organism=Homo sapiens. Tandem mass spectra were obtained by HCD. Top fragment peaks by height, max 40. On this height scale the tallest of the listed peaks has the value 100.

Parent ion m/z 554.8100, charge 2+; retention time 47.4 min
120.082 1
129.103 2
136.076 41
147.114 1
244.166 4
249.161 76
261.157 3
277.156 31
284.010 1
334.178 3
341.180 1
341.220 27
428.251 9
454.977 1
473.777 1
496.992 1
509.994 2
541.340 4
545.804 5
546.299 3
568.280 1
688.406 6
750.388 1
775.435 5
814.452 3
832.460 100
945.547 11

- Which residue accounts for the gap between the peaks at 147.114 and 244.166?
  The gap amounts to 97.052; the matching residue is proline (P) at residue mass 97.053.

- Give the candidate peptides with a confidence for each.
  YLGSFLSPPK
Estimated probability: 99%

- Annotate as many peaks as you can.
  147.114 -> y1 +K; 244.166 -> y2 +P; 341.220 -> y3 +P; 428.251 -> y4 +S; 541.340 -> y5 +L; 688.406 -> y6 +F; 775.435 -> y7 +S; 832.460 -> y8 +G; 945.547 -> y9 +L; 277.156 -> b2 +YL; 334.178 -> b3 +G; 568.280 -> b5 +SF; 129.103 -> y1-H2O; 814.452 -> y8-H2O; 750.388 -> b7-H2O; 249.161 -> a2; 545.804 -> prec-H2O(2+); 546.299 -> prec-NH3(2+); 120.082 -> immonium F; 136.076 -> immonium Y

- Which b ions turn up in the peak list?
  b2, b3 and b5.

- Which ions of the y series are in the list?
  y1, y2, y3, y4, y5, y6, y7, y8 and y9.

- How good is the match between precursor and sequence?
  The computed m/z is 554.8055; the error is therefore +8.1 ppm.

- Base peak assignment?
  m/z 832.460 is assigned as y8, that is, the last 8 residues (GSFLSPPK), charge 1+.